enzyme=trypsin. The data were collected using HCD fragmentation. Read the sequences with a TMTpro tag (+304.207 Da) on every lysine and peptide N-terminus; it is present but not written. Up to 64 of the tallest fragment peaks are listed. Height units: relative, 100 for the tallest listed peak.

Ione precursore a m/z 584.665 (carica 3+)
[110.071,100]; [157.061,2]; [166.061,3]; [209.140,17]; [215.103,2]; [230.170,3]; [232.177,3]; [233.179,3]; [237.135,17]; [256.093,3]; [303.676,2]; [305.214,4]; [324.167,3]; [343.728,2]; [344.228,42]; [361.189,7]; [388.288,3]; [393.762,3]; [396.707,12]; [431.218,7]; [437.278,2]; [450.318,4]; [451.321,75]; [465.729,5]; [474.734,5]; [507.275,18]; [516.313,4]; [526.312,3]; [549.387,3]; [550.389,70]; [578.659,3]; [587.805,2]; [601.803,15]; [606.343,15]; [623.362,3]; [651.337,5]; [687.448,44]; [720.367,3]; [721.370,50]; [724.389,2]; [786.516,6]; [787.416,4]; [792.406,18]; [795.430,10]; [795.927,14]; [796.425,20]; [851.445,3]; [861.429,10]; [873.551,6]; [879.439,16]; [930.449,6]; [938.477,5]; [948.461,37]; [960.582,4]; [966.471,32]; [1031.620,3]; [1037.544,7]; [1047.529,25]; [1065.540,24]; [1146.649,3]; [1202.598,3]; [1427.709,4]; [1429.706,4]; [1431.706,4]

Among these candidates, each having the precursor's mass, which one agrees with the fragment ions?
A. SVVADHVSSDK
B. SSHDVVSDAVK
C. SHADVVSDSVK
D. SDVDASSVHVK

Option D. Matching b and y ions: 2 for A, 5 for B, 5 for C and 23 for D.

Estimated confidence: firm
Ion assignments:
451.32 → y1+ +K
550.39 → y2+ +V
687.45 → y3+ +H
344.23 → y3++
786.52 → y4+ +V
393.76 → y4++
873.55 → y5+ +S
437.28 → y5++
960.58 → y6+ +S
1031.62 → y7+ +A
516.31 → y7++
1146.65 → y8+ +D
623.36 → y9++ +V
507.28 → b2+ +SD
606.34 → b3+ +V
721.37 → b4+ +D
792.41 → b5+ +A
879.44 → b6+ +S
966.47 → b7+ +S
1065.54 → b8+ +V
1202.60 → b9+ +H
601.80 → b9++
651.34 → b10++ +V
861.43 → b6-H2O+
948.46 → b7-H2O+
1047.53 → b8-H2O+
851.45 → a6+
938.48 → a7+
1037.54 → a8+
578.66 → prec-H2O+++
209.14 → internal VH-CO
215.10 → internal DV
237.14 → internal VH
324.17 → internal SVH
110.07 → immonium H
305.21 → tag ion